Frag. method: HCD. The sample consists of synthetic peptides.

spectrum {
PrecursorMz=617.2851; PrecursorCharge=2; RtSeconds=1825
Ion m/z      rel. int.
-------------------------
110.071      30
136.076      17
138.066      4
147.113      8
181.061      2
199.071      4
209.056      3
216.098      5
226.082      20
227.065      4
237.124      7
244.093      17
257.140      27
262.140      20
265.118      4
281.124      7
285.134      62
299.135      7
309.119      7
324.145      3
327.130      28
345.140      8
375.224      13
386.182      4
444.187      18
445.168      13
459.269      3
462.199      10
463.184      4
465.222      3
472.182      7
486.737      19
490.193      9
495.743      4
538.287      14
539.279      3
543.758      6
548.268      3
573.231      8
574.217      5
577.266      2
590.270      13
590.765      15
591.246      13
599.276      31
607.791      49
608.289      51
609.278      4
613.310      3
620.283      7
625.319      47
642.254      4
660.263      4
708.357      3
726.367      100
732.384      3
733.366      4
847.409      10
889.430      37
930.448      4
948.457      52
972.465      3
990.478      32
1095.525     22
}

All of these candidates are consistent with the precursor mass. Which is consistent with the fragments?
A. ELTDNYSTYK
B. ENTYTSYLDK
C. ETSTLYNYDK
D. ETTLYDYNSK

Candidate B, ENTYTSYLDK. Matched b and y fragment ions: 1 for A, 11 for B, 2 for C and 2 for D.

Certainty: 0.99
Assignments: 147.113: y1, 262.140: y2, 375.224: y3, 538.287: y4, 625.319: y5, 726.367: y6, 889.430: y7, 990.478: y8, 495.743: y8²⁺, 244.093: b2, 345.140: b3, 708.357: y6-H2O, 972.465: y8-H2O, 486.737: y8-H2O²⁺, 543.758: y9-H2O²⁺, 226.082: b2-H2O, 227.065: b2-NH3, 327.130: b3-H2O, 490.193: b4-H2O, 591.246: b5-H2O, 216.098: a2, 237.124: internal TY-CO, 265.118: internal TY, 136.076: immonium Y